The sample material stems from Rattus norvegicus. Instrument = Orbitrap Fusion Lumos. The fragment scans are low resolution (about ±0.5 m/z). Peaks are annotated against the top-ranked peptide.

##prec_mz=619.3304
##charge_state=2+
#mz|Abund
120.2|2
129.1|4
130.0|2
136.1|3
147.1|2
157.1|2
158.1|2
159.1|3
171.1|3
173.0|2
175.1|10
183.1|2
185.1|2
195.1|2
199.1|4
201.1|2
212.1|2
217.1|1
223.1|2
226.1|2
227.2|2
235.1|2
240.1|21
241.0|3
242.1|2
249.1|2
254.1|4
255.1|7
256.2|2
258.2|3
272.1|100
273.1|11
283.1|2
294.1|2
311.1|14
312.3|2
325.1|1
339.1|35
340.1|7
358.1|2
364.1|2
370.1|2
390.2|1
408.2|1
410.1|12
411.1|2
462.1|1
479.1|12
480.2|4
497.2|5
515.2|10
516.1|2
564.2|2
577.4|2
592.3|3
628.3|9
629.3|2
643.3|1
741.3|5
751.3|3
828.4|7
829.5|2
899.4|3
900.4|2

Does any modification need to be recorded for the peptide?
Reportable modification: yes; ammonia loss on the N-terminus.

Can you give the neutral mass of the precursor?
Multiplying (m/z − 1.00728) by 2 gives a neutral mass of 1236.646 Da.

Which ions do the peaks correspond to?
175.1 [y(1) +R]; 272.1 [y(2) +P]; 515.2 [y(5) +GAD]; 628.3 [y(6) +I]; 741.3 [y(7) +L]; 828.4 [y(8) +S]; 899.4 [y(9) +A]; 240.1 [b(2) +[-17.0265]-QQ]; 339.1 [b(3) +V]; 410.1 [b(4) +A]; 157.1 [y(1)-H2O]; 254.1 [y(2)-H2O]; 255.1 [y(2)-NH3]; 479.1 [b(5)-H2O]; 592.3 [b(6)-H2O]; 212.1 [a(2)]; 311.1 [a(3)]; 411.1 [b(4) 13C]; 516.1 [y(5) 13C]; 629.3 [y(6) 13C]; 829.5 [y(8) 13C]; 900.4 [y(9) 13C]

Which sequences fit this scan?
[-17.0265]-QQVASLIGADPR
How sure: firm

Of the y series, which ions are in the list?
y1, y2, y5, y6, y7, y8 and y9.

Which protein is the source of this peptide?
Cysteine desulfurase (Nfs1, Q99P39), residues 102 to 113.

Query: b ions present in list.
b2, b3 and b4.